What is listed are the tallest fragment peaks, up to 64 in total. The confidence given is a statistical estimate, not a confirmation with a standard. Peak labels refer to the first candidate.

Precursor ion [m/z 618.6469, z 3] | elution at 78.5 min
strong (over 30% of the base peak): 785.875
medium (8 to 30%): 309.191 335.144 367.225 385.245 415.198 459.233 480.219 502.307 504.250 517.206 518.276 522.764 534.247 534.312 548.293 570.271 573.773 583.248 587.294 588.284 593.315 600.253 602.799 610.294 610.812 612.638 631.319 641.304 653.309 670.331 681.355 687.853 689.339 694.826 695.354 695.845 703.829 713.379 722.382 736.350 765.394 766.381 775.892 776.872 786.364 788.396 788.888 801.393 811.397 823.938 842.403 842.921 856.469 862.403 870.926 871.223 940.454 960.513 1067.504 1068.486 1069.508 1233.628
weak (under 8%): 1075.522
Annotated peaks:
ion	m/z
y3	480.219
y6	801.393
y8	1067.504
y8^2	534.247
y13^2	785.875
y14^2	842.403
y15^2	870.926
b4	385.245
b13^2	687.853
y4-NH3	600.253
y10-H2O^2	610.294
y13-H2O^2	776.872
y15-NH3^2	862.403
b4-H2O	367.225
b10-H2O^2	518.276
prec-H2O^3	612.638
Best match: LGITMTVAHELAHQWF, probable
Modifications: none; Molecular formula: C86H128N22O22S; Theoretical neutral mass: 1852.9294 Da; Backbone bonds with an ion: 7 of 15; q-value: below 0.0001; Observed mass: 1852.919 Da; Termini: one end was not made by the enzyme

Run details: Species sampled: Homo sapiens. The sample: material: esophagogastric junction tissue. The peptides come from proteins digested with trypsin. Spectrometer: autoflex.